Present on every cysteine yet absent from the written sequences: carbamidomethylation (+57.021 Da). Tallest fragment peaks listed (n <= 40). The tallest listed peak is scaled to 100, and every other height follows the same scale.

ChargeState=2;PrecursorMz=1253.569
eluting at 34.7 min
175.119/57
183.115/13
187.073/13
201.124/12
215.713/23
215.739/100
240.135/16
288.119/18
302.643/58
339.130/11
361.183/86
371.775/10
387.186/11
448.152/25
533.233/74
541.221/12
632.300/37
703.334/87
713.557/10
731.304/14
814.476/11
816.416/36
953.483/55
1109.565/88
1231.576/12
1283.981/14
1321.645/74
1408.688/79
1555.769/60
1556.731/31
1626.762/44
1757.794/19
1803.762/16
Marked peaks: 175.119 y1+ +R, 361.183 y3+ +AD, 533.233 y5+ +GD, 632.300 y6+ +V, 703.334 y7+ +A, 816.416 y8+ +L, 953.483 y9+ +H, 1109.565 y11+ +GV, 1321.645 y13+ +PD, 1408.688 y14+ +S, 1555.769 y15+ +F, 1626.762 y16+ +A, 1757.794 y17+ +M, 201.124 b2+ +VT, 387.186 b4+ +GE, 183.115 b2-H2O+, 240.135 b3-H2O+, 731.304 b7-H2O+, 187.073 internal-GE, 288.119 internal-TGE, 448.152 internal-TGEC
Suggested sequence: VTGECTTMAFSPDGVHLAVGDADR (99%)
Chemical formula: C104H164N30O38S2; Backbone bonds with an ion: 15 of 23; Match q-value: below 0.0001; Neutral mass: 2505.123 Da

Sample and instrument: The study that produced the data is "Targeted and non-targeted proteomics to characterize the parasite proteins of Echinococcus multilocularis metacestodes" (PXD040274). Material from Echinococcus multilocularis was analysed. Sample conditions: material: metacestode vesicle tissue; method: nanoLC C18, Q Exactive, data-dependent label-free. Protease for the digest: trypsin. Precursor fragmentation: HCD.